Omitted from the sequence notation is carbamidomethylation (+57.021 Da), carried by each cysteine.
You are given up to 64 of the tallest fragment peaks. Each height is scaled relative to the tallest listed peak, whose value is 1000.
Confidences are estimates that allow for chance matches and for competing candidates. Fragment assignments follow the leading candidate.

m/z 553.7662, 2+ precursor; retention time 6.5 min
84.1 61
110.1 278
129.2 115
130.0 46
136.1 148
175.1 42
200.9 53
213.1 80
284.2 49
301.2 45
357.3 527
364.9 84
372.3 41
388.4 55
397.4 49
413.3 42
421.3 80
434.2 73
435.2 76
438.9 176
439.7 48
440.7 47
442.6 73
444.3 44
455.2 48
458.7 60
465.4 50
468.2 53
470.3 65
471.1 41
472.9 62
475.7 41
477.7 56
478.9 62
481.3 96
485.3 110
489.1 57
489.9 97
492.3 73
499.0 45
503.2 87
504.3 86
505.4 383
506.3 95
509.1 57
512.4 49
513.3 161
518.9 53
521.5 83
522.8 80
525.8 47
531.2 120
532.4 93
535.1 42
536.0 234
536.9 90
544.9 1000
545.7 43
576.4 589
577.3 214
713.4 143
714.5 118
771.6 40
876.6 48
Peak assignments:
175.1,y1 +R
434.2,y4 +AST
505.4,y5 +A
576.4,y6 +A
713.4,y7 +H
357.3,y7^2
876.6,y8 +Y
438.9,y8^2
531.2,b4
213.1,b2-H2O
513.3,b4-H2O
503.2,a4
544.9,precursor-H2O^2
110.1,imm. H
136.1,imm. Y
506.3,y5+i
577.3,y6+i
Assignment: ETYHAAASTR
Posterior probability: 99%
Mods: none
Calculated monoisotopic mass: 1105.5152 Da
Source protein: NLI interacting factor family phosphatase (TGME49_202550, S8F348)
Location: 1193-1202
Organism: Toxoplasma gondii
Neutral mass: 1105.518 Da

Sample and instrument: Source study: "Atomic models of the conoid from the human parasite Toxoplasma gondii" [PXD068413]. Taxonomy: Toxoplasma gondii. The protease here was trypsin. The measurements were made on Orbitrap Eclipse. Expect fragment mass errors of up to 0.5 m/z.